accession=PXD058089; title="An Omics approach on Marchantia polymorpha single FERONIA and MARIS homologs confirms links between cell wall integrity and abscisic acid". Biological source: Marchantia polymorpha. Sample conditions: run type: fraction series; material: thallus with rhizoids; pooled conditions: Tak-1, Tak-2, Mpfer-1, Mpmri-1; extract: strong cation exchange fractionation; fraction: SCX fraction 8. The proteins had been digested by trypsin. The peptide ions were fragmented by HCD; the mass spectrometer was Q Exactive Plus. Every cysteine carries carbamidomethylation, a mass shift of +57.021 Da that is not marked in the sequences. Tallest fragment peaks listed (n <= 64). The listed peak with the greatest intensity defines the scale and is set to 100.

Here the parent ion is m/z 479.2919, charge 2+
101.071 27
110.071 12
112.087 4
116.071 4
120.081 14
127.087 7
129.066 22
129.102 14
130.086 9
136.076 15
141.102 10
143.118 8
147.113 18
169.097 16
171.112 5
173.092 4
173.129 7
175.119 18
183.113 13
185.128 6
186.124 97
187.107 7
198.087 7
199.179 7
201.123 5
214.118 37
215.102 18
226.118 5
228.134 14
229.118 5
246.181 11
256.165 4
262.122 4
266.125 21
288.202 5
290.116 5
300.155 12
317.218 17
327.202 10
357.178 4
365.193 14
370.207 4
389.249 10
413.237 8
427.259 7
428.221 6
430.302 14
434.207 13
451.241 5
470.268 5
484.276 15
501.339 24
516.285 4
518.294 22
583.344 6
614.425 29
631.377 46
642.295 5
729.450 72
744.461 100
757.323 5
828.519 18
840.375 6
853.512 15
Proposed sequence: NVLLETLR
Confidence: very likely, 95%
Mods: none | Calculated mass: 956.5655 Da | Share of listed intensity explained: 36% | Backbone bonds with an ion: 6 of 7 | Source protein: Cytochrome P450 (AXG93_3218s1160, A0A176WHS3) | Position in protein: 370-377 | Organism: Marchantia polymorpha | Neutral mass: 956.569 Da | Order not fixed by the main ion series: N1-V2
Annotated peaks: 112.087 R-17 immonium, 175.119 y1, 186.124 a2, 214.118 b2, 288.202 y2, 327.202 b3, 389.249 y3, 518.294 y4, 631.377 y5, 744.461 y6
Likely interfering peptide: GAVDLALAVK/2 at m/z 478.79, with 129.066 b2, 147.113 y1, 228.134 b3, 246.181 y2, 317.218 y3, 430.302 y4, 501.339 y5, 614.425 y6, 729.450 y7, 828.519 y8